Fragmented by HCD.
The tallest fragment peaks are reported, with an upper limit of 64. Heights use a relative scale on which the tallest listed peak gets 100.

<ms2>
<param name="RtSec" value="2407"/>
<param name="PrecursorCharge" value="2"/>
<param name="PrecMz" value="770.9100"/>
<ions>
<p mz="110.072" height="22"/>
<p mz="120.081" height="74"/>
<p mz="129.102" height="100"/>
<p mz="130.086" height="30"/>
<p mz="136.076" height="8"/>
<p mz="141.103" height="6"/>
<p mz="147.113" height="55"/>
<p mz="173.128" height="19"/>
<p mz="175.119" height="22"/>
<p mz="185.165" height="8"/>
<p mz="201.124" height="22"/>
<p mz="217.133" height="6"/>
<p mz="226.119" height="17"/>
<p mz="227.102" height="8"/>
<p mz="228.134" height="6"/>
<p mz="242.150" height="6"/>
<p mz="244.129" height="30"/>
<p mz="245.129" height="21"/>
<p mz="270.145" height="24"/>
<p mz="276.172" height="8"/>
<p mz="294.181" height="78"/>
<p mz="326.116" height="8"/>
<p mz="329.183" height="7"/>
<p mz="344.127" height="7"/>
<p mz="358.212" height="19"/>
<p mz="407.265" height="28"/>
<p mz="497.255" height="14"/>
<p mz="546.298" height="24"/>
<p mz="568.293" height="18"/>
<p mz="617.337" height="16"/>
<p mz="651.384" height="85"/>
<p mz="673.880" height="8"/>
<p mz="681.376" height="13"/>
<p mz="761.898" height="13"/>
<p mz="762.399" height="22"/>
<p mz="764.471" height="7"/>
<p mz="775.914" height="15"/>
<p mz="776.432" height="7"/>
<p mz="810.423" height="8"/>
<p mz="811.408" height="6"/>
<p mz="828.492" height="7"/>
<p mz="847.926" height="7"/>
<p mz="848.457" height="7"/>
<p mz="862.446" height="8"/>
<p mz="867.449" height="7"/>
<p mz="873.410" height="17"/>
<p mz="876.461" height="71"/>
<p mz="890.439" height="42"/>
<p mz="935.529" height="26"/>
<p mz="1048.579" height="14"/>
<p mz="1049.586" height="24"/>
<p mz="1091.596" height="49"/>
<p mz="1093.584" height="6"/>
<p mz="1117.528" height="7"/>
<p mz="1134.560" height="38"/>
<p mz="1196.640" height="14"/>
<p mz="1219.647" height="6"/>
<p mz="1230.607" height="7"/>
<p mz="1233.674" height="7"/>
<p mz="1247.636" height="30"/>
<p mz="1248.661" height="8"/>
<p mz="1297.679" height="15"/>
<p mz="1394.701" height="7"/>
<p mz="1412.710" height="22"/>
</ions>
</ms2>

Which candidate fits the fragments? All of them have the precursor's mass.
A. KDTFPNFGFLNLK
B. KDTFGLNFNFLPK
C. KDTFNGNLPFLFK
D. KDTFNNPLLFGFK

Candidate C. Looking at matched b and y ions, we get 7 for A, 7 for B, 15 for C and 10 for D.

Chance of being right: 0.99
Marked peaks: 129.10 is y1-H2O+, 651.38 is y5+, 294.18 is y2+, 120.08 is F immonium, 147.11 is y1+, 890.44 is b8+, 1134.56 is b10+, 1247.64 is b11+, 244.13 is b2+, 130.09 is y1-NH3+, 407.27 is y3+, 935.53 is y8+, 1049.59 is y9+, 762.40 is precursor-NH3++, 1412.71 is y12+, 245.13 is int PF, 358.21 is int LPF, 873.41 is b8-NH3+, 226.12 is b2-H2O+, 1297.68 is y11+, 1196.64 is y10+, 761.90 is precursor-H2O++, 276.17 is y2-H2O+, 227.10 is b2-NH3+, 862.45 is a8+, 1230.61 is b11-NH3+, 764.47 is y6+, 1117.53 is b10-NH3+, 1394.70 is b12+, 228.13 is int NL, 1219.65 is a11+, 217.13 is int PF-CO